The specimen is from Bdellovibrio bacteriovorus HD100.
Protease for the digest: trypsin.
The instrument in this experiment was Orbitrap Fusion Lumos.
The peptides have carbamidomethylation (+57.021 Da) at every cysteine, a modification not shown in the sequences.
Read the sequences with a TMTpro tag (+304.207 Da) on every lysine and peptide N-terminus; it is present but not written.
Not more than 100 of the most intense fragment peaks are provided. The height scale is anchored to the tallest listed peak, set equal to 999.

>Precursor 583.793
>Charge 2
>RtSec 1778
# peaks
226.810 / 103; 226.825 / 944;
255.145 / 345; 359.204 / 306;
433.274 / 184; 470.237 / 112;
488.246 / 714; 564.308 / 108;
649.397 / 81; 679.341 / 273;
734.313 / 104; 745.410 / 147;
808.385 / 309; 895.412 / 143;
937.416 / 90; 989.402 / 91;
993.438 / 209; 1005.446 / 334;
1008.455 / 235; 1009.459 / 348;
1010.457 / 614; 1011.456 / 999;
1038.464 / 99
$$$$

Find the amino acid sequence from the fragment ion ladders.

A precursor at m/z 583.793 with charge 2+ means a neutral mass of 1165.571 Da.

The y series goes from the C-terminus, and its starting value is water plus a proton (19.018):
y? 359.204: +340.186 = an unassigned stretch
y? 488.246: +129.042 = E
y? 734.313: +246.067 = a gap, perhaps D + M
From the final y ion to the full peptide (MH+): 432.27 = Q with the terminal +304.21

In the b series, reading runs from the N-terminus and begins at a proton (1.007):
b1 433.274: +432.267 = Q with the terminal +304.21
b2 564.308: +131.034 = M
b3 679.341: +115.033 = D
b4 808.385: +129.044 = E
b5 895.412: +87.027 = S
Whole peptide (MH+, less water) minus the last b ion: 253.16 = a gap, perhaps P + R

What the steps support is QMDES(253.16 Da); they leave the rest open.

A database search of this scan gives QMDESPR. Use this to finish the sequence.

The gap of 253.16 is PR, calculated 253.154.
Total: 1165.572 Da calculated, 1165.571 Da from the precursor.

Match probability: 0.99
Identified fragments: y(2)-NH3 at 255.145; y(3) at 359.204; b(1) at 433.274; y(4)-H2O at 470.237; y(4) at 488.246; b(2) at 564.308; b(3) at 679.341; y(6) at 734.313; b(4) at 808.385; b(5) at 895.412